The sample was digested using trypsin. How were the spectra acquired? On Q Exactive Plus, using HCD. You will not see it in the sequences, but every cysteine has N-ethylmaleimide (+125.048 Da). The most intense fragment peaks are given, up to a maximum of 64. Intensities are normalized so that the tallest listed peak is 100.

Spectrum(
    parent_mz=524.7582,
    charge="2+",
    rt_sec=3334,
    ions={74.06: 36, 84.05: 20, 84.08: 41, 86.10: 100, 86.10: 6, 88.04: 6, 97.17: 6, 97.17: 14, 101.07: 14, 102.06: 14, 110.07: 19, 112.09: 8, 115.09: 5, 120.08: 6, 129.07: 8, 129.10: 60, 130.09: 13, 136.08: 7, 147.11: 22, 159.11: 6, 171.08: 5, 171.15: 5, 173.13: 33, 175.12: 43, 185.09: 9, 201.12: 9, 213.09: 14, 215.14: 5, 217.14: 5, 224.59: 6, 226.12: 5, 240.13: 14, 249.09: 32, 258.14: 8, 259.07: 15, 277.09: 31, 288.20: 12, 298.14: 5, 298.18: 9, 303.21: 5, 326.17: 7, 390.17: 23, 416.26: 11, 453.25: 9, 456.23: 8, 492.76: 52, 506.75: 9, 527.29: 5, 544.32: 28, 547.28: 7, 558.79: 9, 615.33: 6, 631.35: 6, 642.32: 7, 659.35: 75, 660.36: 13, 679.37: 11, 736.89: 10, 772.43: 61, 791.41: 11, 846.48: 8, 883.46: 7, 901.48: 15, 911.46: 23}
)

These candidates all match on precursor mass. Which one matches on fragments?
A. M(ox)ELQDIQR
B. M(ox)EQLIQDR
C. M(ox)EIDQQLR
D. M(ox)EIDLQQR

Answer: C (M(ox)EIDQQLR). b and y ions matched: 7 for A, 4 for B, 9 for C and 7 for D.

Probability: 0.99
What each peak is:
84.05,imm. E-H2O
86.10,imm. L/I
88.04,imm. D
101.07,imm. Q
102.06,imm. E
112.09,imm. R-NH3
175.12,y1
213.09,b2-CH4SO
249.09,a2
259.07,b2-H2O
277.09,b2
288.20,y2
326.17,b3-CH4SO
390.17,b3
416.26,y3
492.76,p-CH4SO^2
527.29,y4-NH3
544.32,y4
642.32,y5-NH3
659.35,y5
772.43,y6
883.46,y7-H2O
901.48,y7